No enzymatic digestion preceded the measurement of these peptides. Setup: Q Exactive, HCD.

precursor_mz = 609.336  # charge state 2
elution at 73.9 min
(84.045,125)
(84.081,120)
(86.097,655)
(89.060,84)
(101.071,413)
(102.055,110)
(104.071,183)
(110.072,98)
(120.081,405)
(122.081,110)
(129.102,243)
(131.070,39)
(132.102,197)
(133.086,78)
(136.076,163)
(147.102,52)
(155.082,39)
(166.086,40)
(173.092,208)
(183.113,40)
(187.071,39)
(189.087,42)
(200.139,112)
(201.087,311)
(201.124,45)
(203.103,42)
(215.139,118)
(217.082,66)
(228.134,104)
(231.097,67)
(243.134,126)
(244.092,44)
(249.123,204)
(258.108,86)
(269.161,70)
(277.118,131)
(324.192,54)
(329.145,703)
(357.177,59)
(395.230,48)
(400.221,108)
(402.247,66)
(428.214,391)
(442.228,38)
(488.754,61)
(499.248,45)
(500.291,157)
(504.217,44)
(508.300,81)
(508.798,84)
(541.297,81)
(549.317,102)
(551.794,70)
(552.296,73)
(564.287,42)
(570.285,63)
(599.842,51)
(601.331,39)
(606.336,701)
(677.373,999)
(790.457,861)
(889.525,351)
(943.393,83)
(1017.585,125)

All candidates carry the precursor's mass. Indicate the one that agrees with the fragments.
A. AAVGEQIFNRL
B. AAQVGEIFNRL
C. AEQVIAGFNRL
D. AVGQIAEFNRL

C. b and y ions matched: 5 for A, 3 for B, 12 for C and 4 for D.

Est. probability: 0.99
Annotation:
ion	m/z
immonium E-H2O	84.045
immonium L/I	86.097
immonium Q	101.071
immonium E	102.055
immonium F	120.081
y1+	132.102
a2+	173.092
QV-CO internal	200.139
b2+	201.087
QV internal	228.134
EQ internal	258.108
b3+	329.145
EQV internal	357.177
a4+	400.221
y3+	402.247
b4+	428.214
b5+	541.297
y4+	549.317
y5+	606.336
y6+	677.373
y7+	790.457
y8+	889.525
y9+	1017.585